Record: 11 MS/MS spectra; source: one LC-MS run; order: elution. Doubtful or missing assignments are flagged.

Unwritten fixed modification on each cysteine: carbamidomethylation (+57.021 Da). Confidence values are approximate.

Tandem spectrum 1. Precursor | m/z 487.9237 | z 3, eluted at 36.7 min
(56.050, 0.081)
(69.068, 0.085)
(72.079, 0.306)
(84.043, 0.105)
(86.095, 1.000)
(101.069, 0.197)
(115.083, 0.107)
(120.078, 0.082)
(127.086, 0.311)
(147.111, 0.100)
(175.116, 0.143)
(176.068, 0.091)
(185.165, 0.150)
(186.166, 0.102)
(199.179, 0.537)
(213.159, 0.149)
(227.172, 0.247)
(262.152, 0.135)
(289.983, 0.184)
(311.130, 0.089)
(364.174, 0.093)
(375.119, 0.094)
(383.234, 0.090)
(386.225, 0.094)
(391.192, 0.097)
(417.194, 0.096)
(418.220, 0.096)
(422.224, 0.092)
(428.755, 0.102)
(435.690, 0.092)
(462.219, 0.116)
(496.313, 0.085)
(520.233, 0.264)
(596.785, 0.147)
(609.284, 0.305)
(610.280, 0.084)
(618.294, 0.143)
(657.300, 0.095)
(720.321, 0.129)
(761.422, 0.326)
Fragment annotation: 84.043 [immonium E-H2O], 86.095 [immonium L/I], 101.069 [immonium Q], 175.116 [y1], 199.179 [a2], 227.172 [b2], 262.152 [y2], 383.234 [b4-H2O], 391.192 [y3], 417.194 [int. SSIE], 496.313 [b5-H2O], 520.233 [y4], 609.284 [y10-H2O²⁺], 618.294 [y10²⁺]
Hits:
  IISSIEQK[+43.0058]EESR: 0.40

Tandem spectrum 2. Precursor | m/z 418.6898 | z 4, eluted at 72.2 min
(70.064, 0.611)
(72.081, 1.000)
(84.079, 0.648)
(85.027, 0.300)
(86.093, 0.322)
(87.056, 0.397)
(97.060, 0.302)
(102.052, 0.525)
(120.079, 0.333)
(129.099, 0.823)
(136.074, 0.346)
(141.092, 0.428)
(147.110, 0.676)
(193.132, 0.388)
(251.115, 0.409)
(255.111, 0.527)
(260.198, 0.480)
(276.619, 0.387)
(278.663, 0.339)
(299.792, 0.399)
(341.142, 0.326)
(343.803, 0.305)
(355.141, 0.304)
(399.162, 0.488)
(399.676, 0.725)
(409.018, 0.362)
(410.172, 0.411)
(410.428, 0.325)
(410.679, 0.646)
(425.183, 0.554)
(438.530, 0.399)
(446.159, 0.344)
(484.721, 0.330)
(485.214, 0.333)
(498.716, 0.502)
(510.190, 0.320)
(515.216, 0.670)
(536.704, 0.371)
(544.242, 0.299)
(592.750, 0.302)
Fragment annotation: 70.064 [immonium P], 72.081 [immonium V], 87.056 [a1], 120.079 [immonium F], 147.110 [y1], 260.198 [y2], 399.162 [b4-NH3], 515.216 [y9²⁺], 544.242 [b5]
Hits:
  NPFGQVPAFEDGDLK plus a calcium ion in place of two protons (+37.947 Da), site not determined: 0.35

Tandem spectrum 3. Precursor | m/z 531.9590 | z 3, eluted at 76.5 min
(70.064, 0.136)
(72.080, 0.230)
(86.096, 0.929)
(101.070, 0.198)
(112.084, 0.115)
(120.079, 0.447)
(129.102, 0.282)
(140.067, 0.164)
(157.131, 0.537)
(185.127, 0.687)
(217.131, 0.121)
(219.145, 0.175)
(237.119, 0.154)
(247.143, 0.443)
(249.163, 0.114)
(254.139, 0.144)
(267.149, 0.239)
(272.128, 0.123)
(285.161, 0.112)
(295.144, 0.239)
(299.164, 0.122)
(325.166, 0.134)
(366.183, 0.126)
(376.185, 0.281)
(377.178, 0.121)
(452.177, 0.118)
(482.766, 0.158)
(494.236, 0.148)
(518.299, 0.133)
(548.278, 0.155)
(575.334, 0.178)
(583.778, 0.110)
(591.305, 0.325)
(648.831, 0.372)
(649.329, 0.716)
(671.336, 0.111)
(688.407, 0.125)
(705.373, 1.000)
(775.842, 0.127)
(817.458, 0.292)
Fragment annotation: no ion series assigned
Hits: unidentified

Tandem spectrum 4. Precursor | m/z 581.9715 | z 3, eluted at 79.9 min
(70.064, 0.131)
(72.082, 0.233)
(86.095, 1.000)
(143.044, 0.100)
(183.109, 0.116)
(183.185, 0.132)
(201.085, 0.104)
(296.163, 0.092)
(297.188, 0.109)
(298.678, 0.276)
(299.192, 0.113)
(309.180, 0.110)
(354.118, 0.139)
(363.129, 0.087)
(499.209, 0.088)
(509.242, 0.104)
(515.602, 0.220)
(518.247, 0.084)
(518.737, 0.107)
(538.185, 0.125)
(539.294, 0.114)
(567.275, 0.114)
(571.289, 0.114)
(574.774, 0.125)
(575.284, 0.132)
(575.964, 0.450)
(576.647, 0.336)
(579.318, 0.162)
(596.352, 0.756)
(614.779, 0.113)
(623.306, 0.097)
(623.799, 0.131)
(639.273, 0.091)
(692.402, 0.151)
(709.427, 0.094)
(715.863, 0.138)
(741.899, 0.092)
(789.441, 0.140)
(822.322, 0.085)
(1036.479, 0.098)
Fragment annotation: 70.064 [immonium P], 72.082 [immonium V], 86.095 [immonium L/I], 201.085 [b2], 296.163 [b3-H2O], 298.678 [y6²⁺], 538.185 [b5], 575.964 [precursor-H2O³⁺], 579.318 [y6-NH3], 596.352 [y6], 692.402 [y7-NH3], 709.427 [y7], 715.863 [y14²⁺]
Hits:
  EALEGADVVIIPAGVPR and a calcium ion in place of two protons (+37.947 Da), position not fixed by the fragments: 0.40

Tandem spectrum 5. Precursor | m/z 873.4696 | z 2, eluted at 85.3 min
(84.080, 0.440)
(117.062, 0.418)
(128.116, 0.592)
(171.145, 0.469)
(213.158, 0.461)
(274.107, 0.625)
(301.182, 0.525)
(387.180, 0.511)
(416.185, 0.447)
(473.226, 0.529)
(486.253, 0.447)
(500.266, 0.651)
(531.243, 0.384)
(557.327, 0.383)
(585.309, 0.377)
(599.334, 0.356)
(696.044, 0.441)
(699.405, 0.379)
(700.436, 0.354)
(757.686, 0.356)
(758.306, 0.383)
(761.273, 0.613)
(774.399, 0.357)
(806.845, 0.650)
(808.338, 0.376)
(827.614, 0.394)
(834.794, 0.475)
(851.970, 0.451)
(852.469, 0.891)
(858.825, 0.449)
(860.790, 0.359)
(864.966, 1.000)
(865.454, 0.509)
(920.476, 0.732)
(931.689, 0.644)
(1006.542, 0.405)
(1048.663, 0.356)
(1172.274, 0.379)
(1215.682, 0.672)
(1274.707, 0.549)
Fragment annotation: no ion series assigned
Hits: unknown

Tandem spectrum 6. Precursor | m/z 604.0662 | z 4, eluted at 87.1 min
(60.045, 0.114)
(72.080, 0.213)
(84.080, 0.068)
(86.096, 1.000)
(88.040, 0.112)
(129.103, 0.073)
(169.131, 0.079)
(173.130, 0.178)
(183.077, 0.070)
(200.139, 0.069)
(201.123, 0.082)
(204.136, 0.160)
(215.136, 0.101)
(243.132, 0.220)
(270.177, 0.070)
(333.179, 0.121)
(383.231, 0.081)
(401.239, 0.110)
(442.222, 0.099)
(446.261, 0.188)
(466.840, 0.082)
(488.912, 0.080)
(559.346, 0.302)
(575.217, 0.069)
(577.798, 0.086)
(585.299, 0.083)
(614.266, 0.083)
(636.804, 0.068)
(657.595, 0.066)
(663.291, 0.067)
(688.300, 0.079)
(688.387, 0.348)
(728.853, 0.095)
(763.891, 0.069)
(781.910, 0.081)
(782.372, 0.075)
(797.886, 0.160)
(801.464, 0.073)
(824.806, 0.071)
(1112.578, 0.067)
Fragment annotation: 60.045 [immonium S], 72.080 [immonium V], 84.080 [immonium K-NH3], 86.096 [immonium L/I], 88.040 [immonium D], 129.103 [a2], 173.130 [int. IS-CO], 201.123 [int. IS], 204.136 [y2], 243.132 [int. LE], 270.177 [b3], 333.179 [y3], 401.239 [y7²⁺], 446.261 [y4], 559.346 [y5], 688.387 [y6], 797.886 [b17-H2O²⁺], 801.464 [y7], 1112.578 [y12-H2O]
Hits:
  VGLADK[+43.0058]MSHISTGGGASLELLEGK: 0.30

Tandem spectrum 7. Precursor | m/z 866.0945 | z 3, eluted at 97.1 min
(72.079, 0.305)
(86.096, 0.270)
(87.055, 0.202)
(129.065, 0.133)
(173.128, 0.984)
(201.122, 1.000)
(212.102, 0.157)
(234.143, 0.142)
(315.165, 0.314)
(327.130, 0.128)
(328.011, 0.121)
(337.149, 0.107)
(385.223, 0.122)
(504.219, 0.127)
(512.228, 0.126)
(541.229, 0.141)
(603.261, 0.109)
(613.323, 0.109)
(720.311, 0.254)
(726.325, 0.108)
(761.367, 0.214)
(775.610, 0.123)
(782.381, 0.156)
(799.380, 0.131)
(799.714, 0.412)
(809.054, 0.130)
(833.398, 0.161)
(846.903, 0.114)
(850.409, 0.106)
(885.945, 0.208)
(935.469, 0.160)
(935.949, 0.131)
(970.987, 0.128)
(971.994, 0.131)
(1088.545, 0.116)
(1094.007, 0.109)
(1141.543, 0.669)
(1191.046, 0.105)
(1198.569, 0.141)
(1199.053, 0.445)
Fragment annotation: no ion series assigned
Hits: no reliable match

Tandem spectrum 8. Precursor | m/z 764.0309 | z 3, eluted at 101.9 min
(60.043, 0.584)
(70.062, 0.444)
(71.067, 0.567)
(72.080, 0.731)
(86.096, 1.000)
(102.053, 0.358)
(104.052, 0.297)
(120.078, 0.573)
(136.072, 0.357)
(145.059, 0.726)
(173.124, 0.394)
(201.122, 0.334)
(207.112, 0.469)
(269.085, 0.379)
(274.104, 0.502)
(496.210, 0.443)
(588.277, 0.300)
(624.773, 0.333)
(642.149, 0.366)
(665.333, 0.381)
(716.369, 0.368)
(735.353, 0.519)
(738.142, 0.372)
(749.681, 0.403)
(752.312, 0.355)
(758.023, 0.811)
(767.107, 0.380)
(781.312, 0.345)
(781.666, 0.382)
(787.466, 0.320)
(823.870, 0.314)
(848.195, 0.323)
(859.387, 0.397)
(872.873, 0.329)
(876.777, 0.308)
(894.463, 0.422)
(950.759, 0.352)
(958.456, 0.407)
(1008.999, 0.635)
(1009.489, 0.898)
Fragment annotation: no ion series assigned
Hits: unidentified

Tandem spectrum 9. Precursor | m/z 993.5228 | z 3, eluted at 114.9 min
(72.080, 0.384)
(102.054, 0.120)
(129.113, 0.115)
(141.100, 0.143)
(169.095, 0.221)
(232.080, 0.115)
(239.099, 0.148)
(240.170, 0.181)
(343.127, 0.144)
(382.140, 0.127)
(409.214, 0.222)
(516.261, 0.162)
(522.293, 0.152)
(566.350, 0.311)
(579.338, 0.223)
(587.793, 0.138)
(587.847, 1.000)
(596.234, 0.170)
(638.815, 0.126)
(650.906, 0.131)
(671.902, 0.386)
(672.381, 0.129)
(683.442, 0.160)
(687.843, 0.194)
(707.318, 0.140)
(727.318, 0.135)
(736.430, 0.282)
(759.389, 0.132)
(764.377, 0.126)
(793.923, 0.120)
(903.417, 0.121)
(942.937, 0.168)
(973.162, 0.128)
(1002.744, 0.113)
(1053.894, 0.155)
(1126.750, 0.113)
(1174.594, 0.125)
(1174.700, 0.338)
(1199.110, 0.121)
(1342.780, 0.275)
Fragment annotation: no ion series assigned
Hits: no peptide assigned

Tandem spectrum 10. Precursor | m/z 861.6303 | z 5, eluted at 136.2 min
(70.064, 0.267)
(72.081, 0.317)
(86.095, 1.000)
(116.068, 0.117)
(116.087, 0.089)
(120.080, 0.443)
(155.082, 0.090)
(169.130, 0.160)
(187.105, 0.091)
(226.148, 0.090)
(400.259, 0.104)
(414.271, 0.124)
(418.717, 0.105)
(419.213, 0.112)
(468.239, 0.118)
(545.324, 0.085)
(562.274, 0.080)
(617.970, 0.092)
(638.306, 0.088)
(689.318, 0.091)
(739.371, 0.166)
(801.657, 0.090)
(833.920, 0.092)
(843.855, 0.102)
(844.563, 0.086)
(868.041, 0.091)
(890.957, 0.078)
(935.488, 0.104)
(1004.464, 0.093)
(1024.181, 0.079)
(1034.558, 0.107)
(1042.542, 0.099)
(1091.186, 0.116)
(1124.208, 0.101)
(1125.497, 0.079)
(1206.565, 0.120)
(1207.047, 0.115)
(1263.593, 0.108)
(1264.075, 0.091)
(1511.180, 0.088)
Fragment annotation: 70.064 [immonium P], 72.081 [immonium V], 86.095 [immonium L/I], 120.080 [immonium F], 187.105 [y2-NH3], 414.271 [y4], 418.717 [b8²⁺], 562.274 [y10²⁺], 739.371 [b7], 833.920 [b15²⁺], 935.488 [b9], 1034.558 [b10]
Hits:
  AAIRDPDPVVFLENELLYGESFPVSAEALDSSFCLPIGK and a potassium ion in place of a proton (+37.956 Da), position not fixed by the fragments: 0.40

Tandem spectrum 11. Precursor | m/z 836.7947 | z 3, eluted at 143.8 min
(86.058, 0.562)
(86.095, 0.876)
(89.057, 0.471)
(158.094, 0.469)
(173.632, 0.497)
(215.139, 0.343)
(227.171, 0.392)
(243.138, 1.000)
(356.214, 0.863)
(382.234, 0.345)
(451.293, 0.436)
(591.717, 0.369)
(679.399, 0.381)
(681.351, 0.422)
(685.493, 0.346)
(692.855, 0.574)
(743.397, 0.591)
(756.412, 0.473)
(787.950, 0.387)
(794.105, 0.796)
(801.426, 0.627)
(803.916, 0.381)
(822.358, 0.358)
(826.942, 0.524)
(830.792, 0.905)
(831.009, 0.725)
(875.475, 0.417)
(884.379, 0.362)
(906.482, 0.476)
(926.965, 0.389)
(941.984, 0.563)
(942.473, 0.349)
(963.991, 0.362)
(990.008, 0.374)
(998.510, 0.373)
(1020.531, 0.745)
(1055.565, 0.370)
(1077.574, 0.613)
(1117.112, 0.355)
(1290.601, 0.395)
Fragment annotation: no ion series assigned
Hits: unknown

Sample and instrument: The sample was sourced from Morus alba. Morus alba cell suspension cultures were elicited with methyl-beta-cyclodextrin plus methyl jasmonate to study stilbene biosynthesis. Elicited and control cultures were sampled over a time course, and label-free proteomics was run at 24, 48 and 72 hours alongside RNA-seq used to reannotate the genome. Sample details: material: suspension culture cells; extract: total protein, phenol extraction, tryptic digest. Peptides were generated by digestion with trypsin. Mass spectrometer: 6550 iFunnel Q-TOF LC/MS. Fragmentation method: CID.